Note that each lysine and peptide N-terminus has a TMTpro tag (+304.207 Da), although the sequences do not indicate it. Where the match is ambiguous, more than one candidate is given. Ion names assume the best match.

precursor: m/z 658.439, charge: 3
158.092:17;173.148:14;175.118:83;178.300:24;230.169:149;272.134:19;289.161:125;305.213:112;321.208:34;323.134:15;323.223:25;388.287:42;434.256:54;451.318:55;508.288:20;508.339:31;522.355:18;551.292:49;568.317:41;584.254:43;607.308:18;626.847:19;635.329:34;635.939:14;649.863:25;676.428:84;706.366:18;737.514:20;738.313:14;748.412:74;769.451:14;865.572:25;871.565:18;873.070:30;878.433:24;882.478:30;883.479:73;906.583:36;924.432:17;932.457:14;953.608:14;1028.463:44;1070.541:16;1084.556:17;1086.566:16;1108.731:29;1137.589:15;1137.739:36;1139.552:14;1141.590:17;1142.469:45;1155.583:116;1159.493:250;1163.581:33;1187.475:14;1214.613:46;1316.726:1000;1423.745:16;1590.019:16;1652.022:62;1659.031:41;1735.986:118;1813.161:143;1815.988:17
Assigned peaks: 451.318 y1 +K | 508.339 y2 +G | 676.428 y4 +PA | 1108.731 y5 +K | 737.514 b1 +K | 865.572 b2 +Q | 305.213 tag ion
Sequence: KQKPAGK
Match confidence: 0.90
PTMs: only the fixed ones
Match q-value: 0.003
Neutral mass: 1972.295 Da

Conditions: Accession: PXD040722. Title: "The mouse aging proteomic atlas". Sample: Mus musculus. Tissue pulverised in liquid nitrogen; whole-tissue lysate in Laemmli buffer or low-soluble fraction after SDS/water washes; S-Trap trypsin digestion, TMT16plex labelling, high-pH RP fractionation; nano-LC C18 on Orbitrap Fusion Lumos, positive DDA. Protein digestion was performed with trypsin. Note that the instrument was Orbitrap Fusion Lumos.